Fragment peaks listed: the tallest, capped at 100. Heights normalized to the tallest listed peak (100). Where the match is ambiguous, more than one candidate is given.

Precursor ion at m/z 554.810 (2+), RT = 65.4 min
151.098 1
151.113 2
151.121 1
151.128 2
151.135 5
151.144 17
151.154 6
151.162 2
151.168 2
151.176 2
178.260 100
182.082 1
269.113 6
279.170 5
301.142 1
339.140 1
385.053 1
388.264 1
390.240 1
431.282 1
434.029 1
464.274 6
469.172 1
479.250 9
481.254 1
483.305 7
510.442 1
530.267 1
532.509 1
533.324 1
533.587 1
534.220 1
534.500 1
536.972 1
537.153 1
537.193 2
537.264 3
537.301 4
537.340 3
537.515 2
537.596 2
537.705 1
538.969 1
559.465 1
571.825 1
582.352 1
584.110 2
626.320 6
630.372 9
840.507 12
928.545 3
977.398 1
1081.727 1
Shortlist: {"GRVGIFPISY": "90%"}
Molecular formula: C53H81N13O13; Explained intensity: 23%; Cleavages seen: 4 of 9; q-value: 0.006; Taxon: Homo sapiens; Measured neutral mass: 1107.605 Da; Order taken from the database: G1-I5, P7-I8
What each peak is: 182.08 is y1, 269.11 is y2, 464.27 is b9^2, 479.25 is y4, 483.31 is b5, 626.32 is y5, 630.37 is b6, 840.51 is b8

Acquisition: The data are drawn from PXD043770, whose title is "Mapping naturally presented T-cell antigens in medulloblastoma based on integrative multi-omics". organism=Homo sapiens. Immunopeptidomics atlas of medulloblastoma: HLA class I and class II peptides were immunoprecipitated from tumors of patients and sequenced by LC-MS/MS to find tumor-associated antigens, compared against a benign immunopeptidome database and integrated with transcriptomic and epigenetic data. Each tumor gives HLA class I and, for some, class II eluates, often with repeated injections. The sample: material: brain tumor tissue; clinical group: medulloblastoma; extract: HLA class I immunoprecipitation (W6/32). Sample preparation did not include digestion with a protease. The instrument in this experiment was Orbitrap Fusion Lumos; ions were fragmented by CID.